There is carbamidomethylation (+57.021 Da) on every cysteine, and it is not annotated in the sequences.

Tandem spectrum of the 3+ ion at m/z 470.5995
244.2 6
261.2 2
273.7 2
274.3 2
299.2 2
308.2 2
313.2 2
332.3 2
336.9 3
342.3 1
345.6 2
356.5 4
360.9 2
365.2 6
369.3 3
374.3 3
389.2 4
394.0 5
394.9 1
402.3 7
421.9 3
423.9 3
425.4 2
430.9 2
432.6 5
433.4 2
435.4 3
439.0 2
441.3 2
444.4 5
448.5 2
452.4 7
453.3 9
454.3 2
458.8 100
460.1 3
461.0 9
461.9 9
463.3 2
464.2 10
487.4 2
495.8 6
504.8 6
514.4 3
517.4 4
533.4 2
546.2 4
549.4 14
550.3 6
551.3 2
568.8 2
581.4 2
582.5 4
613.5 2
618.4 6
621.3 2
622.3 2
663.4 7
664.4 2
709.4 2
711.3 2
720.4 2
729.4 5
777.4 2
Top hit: SHVIIIGGSSGGAVR
Match confidence: almost certain
Calculated mass: 1408.7787 Da; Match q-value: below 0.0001; Measured neutral mass: 1408.777 Da; Residues the ladder does not order: S1-I6, S10-G11, G12-R15
Labelled peaks:
374.3,y9^2
402.3,y4
504.8,b11^2
546.2,y6
663.4,b6
664.4,b6+i
777.4,b8

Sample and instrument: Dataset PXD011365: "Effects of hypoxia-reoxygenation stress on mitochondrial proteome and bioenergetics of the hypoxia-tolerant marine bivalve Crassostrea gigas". Taxon: Magallana gigas. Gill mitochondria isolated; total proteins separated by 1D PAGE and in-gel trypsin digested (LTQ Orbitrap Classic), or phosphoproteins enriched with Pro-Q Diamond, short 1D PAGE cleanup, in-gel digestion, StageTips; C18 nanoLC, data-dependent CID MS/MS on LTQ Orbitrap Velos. Enzyme: trypsin. Fragment m/z values are accurate only to about 0.5.